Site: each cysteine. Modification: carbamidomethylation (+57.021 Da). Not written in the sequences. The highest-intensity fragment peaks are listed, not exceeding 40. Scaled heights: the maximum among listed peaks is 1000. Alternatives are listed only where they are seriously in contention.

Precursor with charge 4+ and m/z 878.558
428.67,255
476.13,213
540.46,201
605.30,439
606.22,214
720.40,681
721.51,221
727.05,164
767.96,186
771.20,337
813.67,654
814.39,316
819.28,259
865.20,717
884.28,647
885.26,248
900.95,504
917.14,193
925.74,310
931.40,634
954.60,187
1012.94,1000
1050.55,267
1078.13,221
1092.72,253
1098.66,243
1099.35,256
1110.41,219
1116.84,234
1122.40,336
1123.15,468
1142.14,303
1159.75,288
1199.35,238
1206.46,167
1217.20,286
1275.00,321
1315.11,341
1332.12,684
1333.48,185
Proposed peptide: RM(ox)GT(ph)NDLPETTDDEEGDDDDDDDEDEEEAK
Chance of being right: 85%
Other contenders: other, probability 15%
Chemical formula: C130H196N35O75PS; Theoretical neutral mass: 3510.2057 Da; Matched intensity: 37%; Observed mass: 3510.203 Da; Order not shown by the fragments: R1-D6, P8-E15, G16-D20, E27-K30
Peak identities:
428.67,255 (?)
476.13,213 (y4)
540.46,201 (y9++)
605.30,439 (y5)
606.22,214 (y5 iso1)
720.40,681 (y6)
721.51,221 (y6 iso1)
727.05,164 (?)
767.96,186 (?)
771.20,337 (b6)
813.67,654 (?)
814.39,316 (?)
819.28,259 (?)
865.20,717 (?)
884.28,647 (b7)
885.26,248 (b7 iso1)
900.95,504 (b15++)
917.14,193 (?)
925.74,310 (?)
931.40,634 (?)
954.60,187 (?)
1012.94,1000 (?)
1050.55,267 (?)
1078.13,221 (?)
1092.72,253 (?)
1098.66,243 (?)
1099.35,256 (?)
1110.41,219 (b9 or b20-H3PO4++)
1116.84,234 (?)
1122.40,336 (?)
1123.15,468 (?)
1142.14,303 (?)
1159.75,288 (b20++)
1199.35,238 (?)
1206.46,167 (?)
1217.20,286 (b21++)
1275.00,321 (?)
1315.11,341 (?)
1332.12,684 (b23++)
1333.48,185 (?)

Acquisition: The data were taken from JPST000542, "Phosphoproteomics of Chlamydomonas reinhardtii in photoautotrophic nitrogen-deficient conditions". Recorded for this sample: organism: Chlamydomonas reinhardtii; material: cells; medium: photoautotrophic, nitrogen-deficient, air with 5% CO2. Proteins were cut into peptides with trypsin. Note that the instrument was LTQ Orbitrap. MS2 resolution: low (0.5 m/z tolerance).